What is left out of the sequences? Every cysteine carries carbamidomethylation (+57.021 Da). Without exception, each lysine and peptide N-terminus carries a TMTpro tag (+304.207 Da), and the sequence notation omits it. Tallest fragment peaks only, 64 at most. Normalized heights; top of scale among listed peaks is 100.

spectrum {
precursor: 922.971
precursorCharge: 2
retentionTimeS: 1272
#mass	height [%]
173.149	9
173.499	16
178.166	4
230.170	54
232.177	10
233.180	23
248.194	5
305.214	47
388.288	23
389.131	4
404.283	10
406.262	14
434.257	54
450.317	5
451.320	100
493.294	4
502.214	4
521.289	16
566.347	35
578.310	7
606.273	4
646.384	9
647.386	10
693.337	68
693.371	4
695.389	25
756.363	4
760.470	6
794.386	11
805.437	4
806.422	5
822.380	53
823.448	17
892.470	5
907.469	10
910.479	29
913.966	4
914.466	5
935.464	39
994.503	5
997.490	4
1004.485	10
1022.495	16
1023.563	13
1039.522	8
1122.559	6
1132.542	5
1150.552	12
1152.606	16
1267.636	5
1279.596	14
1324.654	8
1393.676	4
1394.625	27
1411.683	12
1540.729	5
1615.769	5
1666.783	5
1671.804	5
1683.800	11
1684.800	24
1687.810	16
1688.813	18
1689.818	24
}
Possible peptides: {"ESGDELSQEDK": "99%"}
Mods: only the fixed ones
Chemical formula: C64[13C]14H127N15[15N]4O31
Calculated mass: 1843.9296 Da
Intensity explained: 69%
Backbone bonds with an ion: 10 of 10
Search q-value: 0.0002
Interpreted peaks: 305.214 is whole tag | 389.131 is int. SGDE | 406.262 is a1 | 434.257 is b1 | 451.320 is y1 | 493.294 is a2 | 521.289 is b2 | 566.347 is y2 | 578.310 is b3 | 693.337 is b4 | 695.389 is y3 | 794.386 is a5 | 805.437 is y4-H2O | 806.422 is y4-NH3 | 822.380 is b5 | 823.448 is y4 | 892.470 is y5-H2O | 907.469 is a6 | 910.479 is y5 | 913.966 is precursor-H2O++ | 914.466 is precursor-NH3++ | 935.464 is b6 | 994.503 is a7 | 1004.485 is b7-H2O | 1022.495 is b7 | 1023.563 is y6 | 1122.559 is a8 | 1132.542 is b8-H2O | 1150.552 is b8 | 1152.606 is y7 | 1267.636 is y8 | 1279.596 is b9 | 1324.654 is y9 | 1393.676 is y10-H2O | 1394.625 is b10 | 1411.683 is y10

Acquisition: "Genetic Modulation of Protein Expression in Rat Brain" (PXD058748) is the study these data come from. This sample is of Rattus norvegicus origin. The sample: material: whole brain. Digestion enzyme: trypsin. The peptide ions were fragmented by HCD; the mass spectrometer was Orbitrap Fusion.